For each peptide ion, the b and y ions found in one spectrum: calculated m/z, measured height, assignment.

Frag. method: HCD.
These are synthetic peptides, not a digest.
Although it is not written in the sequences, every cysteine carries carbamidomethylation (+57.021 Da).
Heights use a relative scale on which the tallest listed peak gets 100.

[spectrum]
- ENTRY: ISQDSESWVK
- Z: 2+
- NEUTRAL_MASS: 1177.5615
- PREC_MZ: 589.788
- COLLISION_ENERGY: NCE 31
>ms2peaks
[147.113, 16] = y1
[201.123, 23] = b2
[246.181, 10] = y2
[368.187, 3] = y6²⁺
[432.261, 11] = y3
[444.209, 3] = b4
[489.730, 9] = y8²⁺
[519.293, 27] = y4
[533.246, 6] = y9²⁺
[648.335, 9] = y5
[735.367, 37] = y6
[850.394, 81] = y7
[978.453, 45] = y8
[1065.485, 100] = y9

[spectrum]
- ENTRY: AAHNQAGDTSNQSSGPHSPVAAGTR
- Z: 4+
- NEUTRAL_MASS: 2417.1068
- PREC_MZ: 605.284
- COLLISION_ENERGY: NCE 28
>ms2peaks
[143.081, 6] = b2
[175.119, 3] = y1
[238.135, 3] = y5²⁺
[280.140, 9] = b3
[333.188, 10] = y3
[336.195, 6] = y7²⁺
[383.167, 14] = b8²⁺
[394.183, 9] = b4
[404.225, 9] = y4
[433.691, 21] = b9²⁺
[448.241, 3] = y9²⁺
[475.262, 18] = y5
[489.243, 4] = y15³⁺
[496.767, 8] = y10²⁺
[522.242, 21] = b5
[525.278, 12] = y11²⁺
[534.229, 6] = b11²⁺
[568.794, 38] = y12²⁺
[593.279, 21] = b6
[598.258, 12] = b12²⁺
[612.310, 100] = y13²⁺
[650.300, 12] = b7
[671.383, 42] = y7
[676.339, 32] = y14²⁺
[733.361, 51] = y15²⁺
[758.416, 19] = y8
[759.352, 6] = y23³⁺
[765.327, 28] = b8
[776.877, 44] = y16²⁺
[827.401, 9] = y17²⁺
[866.375, 11] = b9
[913.425, 6] = y19²⁺
[953.407, 7] = b10
[1067.450, 6] = b11

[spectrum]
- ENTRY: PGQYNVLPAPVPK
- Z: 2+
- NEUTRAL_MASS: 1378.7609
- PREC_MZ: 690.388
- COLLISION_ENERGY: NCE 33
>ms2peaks
[147.113, 48] = y1
[155.081, 31] = b2
[244.166, 100] = y2
[283.140, 43] = b3
[440.287, 21] = y4
[446.203, 12] = b4
[560.246, 9] = b5
[608.377, 36] = y6
[659.315, 20] = b6
[721.461, 19] = y7
[772.399, 19] = b7
[934.572, 8] = y9
[940.489, 23] = b9
[1097.635, 8] = y10
[1136.610, 7] = b11

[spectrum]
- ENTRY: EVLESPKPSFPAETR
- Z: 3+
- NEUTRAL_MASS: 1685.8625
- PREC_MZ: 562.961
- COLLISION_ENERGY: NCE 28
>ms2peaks
[175.119, 2] = y1
[229.118, 25] = b2
[276.167, 15] = y2
[287.153, 92] = y5²⁺
[342.202, 4] = b3
[360.687, 4] = y6²⁺
[405.209, 8] = y3
[452.730, 7] = y8²⁺
[471.245, 1] = b4
[476.246, 20] = y4
[484.258, 1] = b9²⁺
[516.777, 13] = y9²⁺
[557.793, 1] = b10²⁺
[565.304, 23] = y10²⁺
[573.299, 83] = y5
[608.820, 63] = y11²⁺
[655.330, 4] = b6
[673.341, 48] = y12²⁺
[720.367, 4] = y6
[729.883, 100] = y13²⁺
[779.417, 3] = y14²⁺
[807.400, 4] = y7
[904.452, 46] = y8
[967.509, 2] = b9
[1032.547, 2] = y9
[1114.578, 3] = b10
[1129.600, 2] = y10
[1216.632, 1] = y11